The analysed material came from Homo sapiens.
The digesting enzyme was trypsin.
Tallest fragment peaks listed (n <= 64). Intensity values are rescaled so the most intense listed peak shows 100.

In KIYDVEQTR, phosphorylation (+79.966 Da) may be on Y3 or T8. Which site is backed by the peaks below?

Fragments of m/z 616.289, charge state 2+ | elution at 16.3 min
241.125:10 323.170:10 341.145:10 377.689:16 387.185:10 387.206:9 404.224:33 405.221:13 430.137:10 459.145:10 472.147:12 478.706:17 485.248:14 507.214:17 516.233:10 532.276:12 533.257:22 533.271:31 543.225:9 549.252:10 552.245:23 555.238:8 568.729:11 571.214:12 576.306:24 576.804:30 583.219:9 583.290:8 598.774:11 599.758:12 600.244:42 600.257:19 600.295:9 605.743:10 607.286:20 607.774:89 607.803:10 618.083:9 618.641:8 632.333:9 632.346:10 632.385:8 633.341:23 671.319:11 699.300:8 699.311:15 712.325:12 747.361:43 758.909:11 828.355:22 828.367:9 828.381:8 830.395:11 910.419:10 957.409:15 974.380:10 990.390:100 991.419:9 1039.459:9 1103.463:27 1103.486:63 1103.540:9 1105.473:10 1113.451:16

Localization to Y3 is in line with y3+ at 404.224, b4+ at 600.244 and y6+ at 747.361; localization to T8 is not. Position of the modification: Y3. Written out: KIY[Phospho]DVEQTR.

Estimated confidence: very strong
Peak annotations: [(404.224, "y3+"), (472.147, "int(IY[Phospho]D)"), (478.706, "b7++"), (516.233, "y4-NH3+"), (533.271, "y4+"), (552.245, "y8++"), (571.214, "int(IY[Phospho]DV)"), (583.219, "b4-NH3+"), (600.244, "b4+"), (607.286, "precursor-H2O++"), (607.774, "precursor-NH3++"), (632.333, "y5+"), (671.319, "a5+"), (699.311, "b5+"), (747.361, "y6+"), (828.355, "b6+"), (990.390, "y7+"), (1039.459, "b8-H2O+"), (1103.486, "y8+")]